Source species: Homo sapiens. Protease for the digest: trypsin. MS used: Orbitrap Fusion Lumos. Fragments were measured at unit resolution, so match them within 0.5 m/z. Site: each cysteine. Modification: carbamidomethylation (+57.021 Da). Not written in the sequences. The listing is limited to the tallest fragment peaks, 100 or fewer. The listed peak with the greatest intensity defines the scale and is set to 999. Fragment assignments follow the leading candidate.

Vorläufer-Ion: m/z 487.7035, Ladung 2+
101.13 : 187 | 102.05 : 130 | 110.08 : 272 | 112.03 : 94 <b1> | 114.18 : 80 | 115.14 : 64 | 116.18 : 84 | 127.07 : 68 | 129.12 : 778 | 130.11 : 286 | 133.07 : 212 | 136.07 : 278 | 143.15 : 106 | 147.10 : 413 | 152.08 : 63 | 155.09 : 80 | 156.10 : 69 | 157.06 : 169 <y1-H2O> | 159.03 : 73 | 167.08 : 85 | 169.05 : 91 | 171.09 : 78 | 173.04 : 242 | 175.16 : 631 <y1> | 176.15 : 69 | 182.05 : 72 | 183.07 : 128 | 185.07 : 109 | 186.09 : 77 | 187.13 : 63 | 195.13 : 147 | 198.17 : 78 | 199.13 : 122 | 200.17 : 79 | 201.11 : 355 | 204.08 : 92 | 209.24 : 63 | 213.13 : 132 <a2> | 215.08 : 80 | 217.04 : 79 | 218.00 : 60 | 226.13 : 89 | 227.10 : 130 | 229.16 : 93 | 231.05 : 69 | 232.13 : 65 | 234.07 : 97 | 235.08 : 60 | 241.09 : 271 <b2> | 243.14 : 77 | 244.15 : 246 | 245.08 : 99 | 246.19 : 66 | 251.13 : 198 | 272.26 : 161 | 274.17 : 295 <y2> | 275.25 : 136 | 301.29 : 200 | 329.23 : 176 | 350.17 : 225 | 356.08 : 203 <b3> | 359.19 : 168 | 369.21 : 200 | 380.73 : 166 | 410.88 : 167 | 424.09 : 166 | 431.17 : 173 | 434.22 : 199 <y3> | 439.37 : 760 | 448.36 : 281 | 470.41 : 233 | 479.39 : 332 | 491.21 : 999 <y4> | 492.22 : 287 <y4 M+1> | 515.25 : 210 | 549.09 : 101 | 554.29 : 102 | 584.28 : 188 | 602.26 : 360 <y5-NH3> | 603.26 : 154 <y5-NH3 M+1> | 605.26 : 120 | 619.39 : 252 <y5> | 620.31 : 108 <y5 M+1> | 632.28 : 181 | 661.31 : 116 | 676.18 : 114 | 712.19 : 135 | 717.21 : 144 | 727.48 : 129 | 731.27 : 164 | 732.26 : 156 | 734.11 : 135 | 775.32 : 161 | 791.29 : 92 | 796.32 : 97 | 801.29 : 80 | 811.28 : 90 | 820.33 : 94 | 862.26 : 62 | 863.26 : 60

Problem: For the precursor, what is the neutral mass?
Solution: The neutral mass is 973.392 Da, from (m/z − 1.00728) × 2.

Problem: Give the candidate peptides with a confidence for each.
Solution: [Gln->pyro-Glu]-QEDQGCVR, probability 99%

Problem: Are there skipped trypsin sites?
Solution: Missed cleavages: none.